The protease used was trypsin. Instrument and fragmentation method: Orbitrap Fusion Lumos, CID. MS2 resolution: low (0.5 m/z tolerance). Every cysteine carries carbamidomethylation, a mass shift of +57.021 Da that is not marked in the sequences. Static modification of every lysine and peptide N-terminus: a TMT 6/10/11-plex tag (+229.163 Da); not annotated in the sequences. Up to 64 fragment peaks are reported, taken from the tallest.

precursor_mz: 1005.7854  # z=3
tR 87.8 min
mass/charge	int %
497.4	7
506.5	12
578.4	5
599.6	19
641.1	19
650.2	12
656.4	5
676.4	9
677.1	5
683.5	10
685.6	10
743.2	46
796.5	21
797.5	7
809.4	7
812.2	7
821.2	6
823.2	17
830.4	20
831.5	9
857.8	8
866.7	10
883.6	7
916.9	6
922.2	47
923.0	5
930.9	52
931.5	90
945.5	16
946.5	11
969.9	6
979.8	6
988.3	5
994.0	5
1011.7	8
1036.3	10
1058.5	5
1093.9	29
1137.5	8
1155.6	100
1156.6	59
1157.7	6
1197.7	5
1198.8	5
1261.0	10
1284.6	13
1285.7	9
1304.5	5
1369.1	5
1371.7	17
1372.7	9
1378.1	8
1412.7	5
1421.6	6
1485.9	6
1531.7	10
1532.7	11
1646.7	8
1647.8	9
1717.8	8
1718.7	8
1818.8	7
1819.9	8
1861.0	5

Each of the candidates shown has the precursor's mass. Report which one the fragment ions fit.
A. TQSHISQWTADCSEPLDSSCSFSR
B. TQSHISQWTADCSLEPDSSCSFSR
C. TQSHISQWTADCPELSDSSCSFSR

The answer is A, TQSHISQWTADCSEPLDSSCSFSR.

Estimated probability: 99%
What each peak is:
* 506.5 = b7^2
* 578.4 = y10^2
* 599.6 = b8^2
* 641.1 = b9-H2O^2
* 650.2 = b9^2
* 656.4 = y5
* 683.5 = b4
* 685.6 = b10^2
* 743.2 = b11^2 or y6
* 796.5 = b5
* 797.5 = b5 isotope
* 823.2 = b12^2
* 830.4 = y7
* 831.5 = y7 isotope
* 866.7 = b13^2
* 883.6 = b6
* 922.2 = b14-H2O^2
* 930.9 = b14^2
* 945.5 = y8
* 946.5 = y8 isotope
* 979.8 = b15^2
* 994.0 = y17-H2O^2
* 1011.7 = b7
* 1036.3 = b16^2
* 1058.5 = y9
* 1093.9 = b17^2
* 1155.6 = y10
* 1156.6 = y10 isotope
* 1197.7 = b8
* 1261.0 = b20^2
* 1284.6 = y11
* 1285.7 = y11 isotope
* 1371.7 = y12
* 1372.7 = y12 isotope
* 1531.7 = y13
* 1532.7 = y13 isotope
* 1646.7 = y14
* 1647.8 = y14 isotope
* 1717.8 = y15
* 1718.7 = y15 isotope
* 1818.8 = y16
* 1819.9 = y16 isotope
* 1861.0 = b14